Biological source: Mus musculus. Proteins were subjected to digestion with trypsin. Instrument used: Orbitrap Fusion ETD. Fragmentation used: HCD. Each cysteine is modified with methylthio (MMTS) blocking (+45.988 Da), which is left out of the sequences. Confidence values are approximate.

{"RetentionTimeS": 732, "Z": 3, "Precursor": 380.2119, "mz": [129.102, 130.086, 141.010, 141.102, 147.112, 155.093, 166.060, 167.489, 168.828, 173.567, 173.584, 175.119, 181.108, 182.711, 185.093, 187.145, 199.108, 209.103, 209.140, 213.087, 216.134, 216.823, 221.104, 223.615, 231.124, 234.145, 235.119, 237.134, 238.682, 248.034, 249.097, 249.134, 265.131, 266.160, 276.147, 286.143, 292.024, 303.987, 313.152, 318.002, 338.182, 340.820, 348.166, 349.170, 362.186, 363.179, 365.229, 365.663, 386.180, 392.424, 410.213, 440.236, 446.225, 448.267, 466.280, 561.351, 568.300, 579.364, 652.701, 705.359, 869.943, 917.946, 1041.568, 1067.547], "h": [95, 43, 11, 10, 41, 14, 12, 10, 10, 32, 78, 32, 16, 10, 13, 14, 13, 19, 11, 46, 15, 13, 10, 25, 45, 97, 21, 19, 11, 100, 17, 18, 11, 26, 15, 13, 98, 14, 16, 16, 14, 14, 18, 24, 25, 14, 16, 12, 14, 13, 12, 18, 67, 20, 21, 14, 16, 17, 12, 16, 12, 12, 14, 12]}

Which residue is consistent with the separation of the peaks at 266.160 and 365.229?
The gap equals 99.069 and corresponds to valine (V), which has a residue mass of 99.068.

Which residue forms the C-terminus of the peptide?
K, lysine.

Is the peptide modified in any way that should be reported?
The answer is no.

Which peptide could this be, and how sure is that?
KHVTLNPDSK (secure)

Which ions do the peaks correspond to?
129.10  y1-H2O+
130.09  y1-NH3+
147.11  y1+
216.13  y2-H2O+
223.62  y4++
234.15  y2+
249.13  b2-NH3+
266.16  b2+
338.18  internal-HVT
349.17  y3+
365.23  b3+
446.23  y4+
448.27  b4-H2O+
466.28  b4+
561.35  b5-H2O+
579.36  b5+

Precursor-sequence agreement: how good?
We calculate m/z 380.2120, so the error is -0.3 ppm.

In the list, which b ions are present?
b2, b3, b4 and b5.